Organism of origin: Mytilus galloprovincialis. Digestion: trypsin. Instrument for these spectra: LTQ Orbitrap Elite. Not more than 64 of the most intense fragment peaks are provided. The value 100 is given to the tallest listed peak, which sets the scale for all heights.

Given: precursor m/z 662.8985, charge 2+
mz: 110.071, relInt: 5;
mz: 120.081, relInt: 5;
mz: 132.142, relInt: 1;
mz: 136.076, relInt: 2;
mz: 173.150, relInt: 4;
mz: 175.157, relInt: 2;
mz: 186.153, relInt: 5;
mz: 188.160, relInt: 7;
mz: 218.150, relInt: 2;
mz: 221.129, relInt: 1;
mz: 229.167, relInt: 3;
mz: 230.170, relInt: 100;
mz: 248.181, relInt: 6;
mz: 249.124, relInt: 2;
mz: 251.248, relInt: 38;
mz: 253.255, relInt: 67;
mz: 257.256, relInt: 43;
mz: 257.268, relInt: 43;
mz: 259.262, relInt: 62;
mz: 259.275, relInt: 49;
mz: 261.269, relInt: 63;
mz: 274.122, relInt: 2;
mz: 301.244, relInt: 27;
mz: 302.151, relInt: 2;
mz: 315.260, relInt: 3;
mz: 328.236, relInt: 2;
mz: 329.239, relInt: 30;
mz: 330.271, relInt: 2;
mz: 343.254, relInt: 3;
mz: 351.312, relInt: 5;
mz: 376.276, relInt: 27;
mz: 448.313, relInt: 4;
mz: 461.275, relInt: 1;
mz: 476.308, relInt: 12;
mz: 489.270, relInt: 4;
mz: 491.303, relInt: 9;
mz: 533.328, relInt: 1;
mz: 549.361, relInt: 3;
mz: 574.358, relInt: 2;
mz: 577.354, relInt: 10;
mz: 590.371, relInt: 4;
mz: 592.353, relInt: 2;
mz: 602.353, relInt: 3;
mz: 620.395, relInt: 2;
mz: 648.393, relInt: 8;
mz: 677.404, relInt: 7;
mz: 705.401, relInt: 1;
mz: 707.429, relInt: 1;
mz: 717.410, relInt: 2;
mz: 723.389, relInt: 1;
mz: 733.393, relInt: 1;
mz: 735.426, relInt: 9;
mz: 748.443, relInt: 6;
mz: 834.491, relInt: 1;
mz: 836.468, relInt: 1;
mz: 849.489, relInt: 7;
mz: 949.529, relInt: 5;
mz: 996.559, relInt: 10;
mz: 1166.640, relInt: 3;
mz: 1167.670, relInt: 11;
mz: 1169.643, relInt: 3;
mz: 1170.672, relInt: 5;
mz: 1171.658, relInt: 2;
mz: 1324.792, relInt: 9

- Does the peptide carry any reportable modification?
  Yes - a TMT 6/10/11-plex tag on the N-terminus and a TMT 6/10/11-plex tag on K8.

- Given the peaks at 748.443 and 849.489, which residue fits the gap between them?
  Subtraction gives 101.046, which matches the residue mass of threonine (T) (101.048).

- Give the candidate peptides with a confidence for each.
  [TMT6plex]-VFTASVDK[TMT6plex]
Match probability: 99%

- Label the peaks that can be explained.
  y1	376.28
y2	491.30
y3	590.37
y4	677.40
y5	748.44
y6	849.49
y7	996.56
b1	329.24
b2	476.31
b3	577.35
b4	648.39
b5	735.43
b6	834.49
b7	949.53
b5-18	717.41
a1	301.24
a2	448.31
a3	549.36
a4	620.40
a5	707.43
p	1324.79
Imm-F	120.08
intact tag	230.17